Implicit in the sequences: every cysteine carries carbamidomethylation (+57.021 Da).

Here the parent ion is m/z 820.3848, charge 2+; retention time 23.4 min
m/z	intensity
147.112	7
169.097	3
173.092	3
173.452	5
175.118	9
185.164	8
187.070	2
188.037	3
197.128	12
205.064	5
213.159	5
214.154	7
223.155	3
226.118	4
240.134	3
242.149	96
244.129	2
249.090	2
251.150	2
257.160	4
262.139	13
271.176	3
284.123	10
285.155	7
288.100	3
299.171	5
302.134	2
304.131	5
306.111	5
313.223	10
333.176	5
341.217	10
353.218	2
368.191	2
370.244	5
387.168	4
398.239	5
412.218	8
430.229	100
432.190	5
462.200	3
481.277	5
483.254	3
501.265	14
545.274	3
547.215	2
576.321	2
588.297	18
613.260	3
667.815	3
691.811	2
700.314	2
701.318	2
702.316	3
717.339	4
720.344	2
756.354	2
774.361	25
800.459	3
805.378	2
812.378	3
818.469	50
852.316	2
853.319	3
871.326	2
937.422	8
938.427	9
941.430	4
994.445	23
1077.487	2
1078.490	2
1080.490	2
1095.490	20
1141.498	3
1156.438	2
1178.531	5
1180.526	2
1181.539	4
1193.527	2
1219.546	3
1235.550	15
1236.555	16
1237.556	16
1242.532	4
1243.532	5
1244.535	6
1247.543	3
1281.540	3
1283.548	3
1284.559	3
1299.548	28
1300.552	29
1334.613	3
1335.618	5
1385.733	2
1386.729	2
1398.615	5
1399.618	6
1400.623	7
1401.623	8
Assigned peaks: 147.112 is y1 +K, 262.139 is y2 +D, 333.176 is y3 +A, 430.229 is y4 +P, 501.265 is y5 +A, 588.297 is y6 +S, 717.339 is y7 +E, 774.361 is y8 +G, 937.422 is y9 +Y, 994.445 is y10 +G, 1095.490 is y11 +T, 1242.532 is y12 +M[Oxidation], 1299.548 is y13 +G, 1398.615 is y14 +V, 756.354 is y15²⁺ +I, 242.149 is b3 +GAI, 341.217 is b4 +V, 398.239 is b5 +G, 545.274 is b6 +M[Oxidation], 244.129 is y2-H2O, 412.218 is y4-H2O, 483.254 is y5-H2O, 700.314 is y7-NH3, 1077.487 is y11-H2O, 1178.531 is y12-CH4SO, 613.260 is y12-NH3²⁺, 1235.550 is y13-CH4SO, 1281.540 is y13-H2O, 1334.613 is y14-CH4SO, 481.277 is b6-CH4SO, 214.154 is a3, 313.223 is a4, 370.244 is a5, 169.097 is internal AP, 185.164 is internal IV-CO, 187.070 is internal GE, 205.064 is internal GM[Oxidation], 213.159 is internal IV, 240.134 is internal APA, 249.090 is internal M[Oxidation]T, 284.123 is internal PAD, 288.100 is internal GM[Oxidation]T-H2O, 304.131 is internal VGM[Oxidation], 306.111 is internal GM[Oxidation]T, 938.427 is y9 M+1, 1078.490 is y11-H2O M+1, 1236.555 is y13-CH4SO M+1, 1237.556 is y13-CH4SO M+2, 1243.532 is y12 M+1, 1244.535 is y12 M+2, 1300.552 is y13 M+1, 1335.618 is y14-CH4SO M+1, 1399.618 is y14 M+1, 1400.623 is y14 M+2, 1401.623 is y14 M+3
Peptide: GAIVGM[Oxidation]TGYGESAPADK
Est. probability: 99%
Other candidates: -
Formula: C69H110N18O26S | Monoisotopic mass: 1638.7559 Da | Measured neutral mass: 1638.755 Da

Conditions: This sample is of Escherichia coli origin. Sample details: material: cells; medium: M9 minimal medium with glucose; extract: TCA-acetone protein extract, FASP tryptic digest; treatment: 13C-glucose labelling; dose: 5% 13C atom abundance. The enzyme used for digestion was trypsin. For these measurements the instrument was Orbitrap Fusion and fragmentation was done by HCD.